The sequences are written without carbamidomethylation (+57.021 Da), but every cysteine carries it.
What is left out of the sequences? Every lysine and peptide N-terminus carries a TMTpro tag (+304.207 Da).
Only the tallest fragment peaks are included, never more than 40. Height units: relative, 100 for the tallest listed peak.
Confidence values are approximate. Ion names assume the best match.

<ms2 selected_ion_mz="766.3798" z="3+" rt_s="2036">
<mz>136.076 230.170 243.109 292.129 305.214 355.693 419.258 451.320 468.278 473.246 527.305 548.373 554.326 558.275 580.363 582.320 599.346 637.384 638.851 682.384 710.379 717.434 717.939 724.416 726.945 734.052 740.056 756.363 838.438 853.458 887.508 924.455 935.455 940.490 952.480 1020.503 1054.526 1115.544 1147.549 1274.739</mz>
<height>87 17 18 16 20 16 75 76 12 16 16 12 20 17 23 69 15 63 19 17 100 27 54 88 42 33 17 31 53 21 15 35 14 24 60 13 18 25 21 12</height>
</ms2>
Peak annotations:
| m/z | ion |
|---|---|
| 710.379 | b3 |
| 724.416 | y4 |
| 136.076 | immonium Y |
| 451.320 | y1 |
| 419.258 | b1 |
| 582.320 | b2 |
| 637.384 | y3 |
| 952.480 | b5 |
| 838.438 | b4 |
| 1115.544 | b6 |
| 940.490 | y6 |
| 580.363 | y2 |
| 853.458 | y5 |
| 554.326 | a2 |
| 305.214 | whole tag |
| 1054.526 | y7 |
| 243.109 | QN internal |
| 682.384 | a3 |
| 292.129 | YQ internal |
| 935.455 | b5-17 |
Top hit: NYQQNYQNSESGEK
Assignment confidence: firm
Mods: only the fixed ones
Molecular formula: C85[13C]14H151N23[15N]4O35
Calculated mass: 2296.1217 Da
Error: -1.8 ppm
Share of listed intensity explained: 67%
Source protein: Y-box-binding protein 1 (YBX1, P67809)
Taxon: Homo sapiens
Order taken from the database: none

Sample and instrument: The sample is from Homo sapiens. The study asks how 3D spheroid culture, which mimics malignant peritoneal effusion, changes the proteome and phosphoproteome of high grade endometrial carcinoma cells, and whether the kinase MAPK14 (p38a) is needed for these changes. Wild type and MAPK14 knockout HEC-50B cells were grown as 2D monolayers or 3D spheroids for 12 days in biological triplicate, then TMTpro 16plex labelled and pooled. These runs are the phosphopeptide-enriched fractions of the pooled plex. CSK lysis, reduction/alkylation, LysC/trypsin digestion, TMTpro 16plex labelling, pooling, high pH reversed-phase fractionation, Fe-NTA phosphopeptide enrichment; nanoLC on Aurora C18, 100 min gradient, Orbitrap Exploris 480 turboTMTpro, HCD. The sample: strain: HEC-50B; material: cells; time: 12 days culture; extract: phosphopeptides (Fe-NTA enrichment); mixed conditions: wild type and MAPK14 knockout, 2D monolayer and 3D spheroid; fraction: 4. Peptides were generated by digestion with trypsin. Acquisition details: instrument Orbitrap Exploris 480, fragmentation HCD.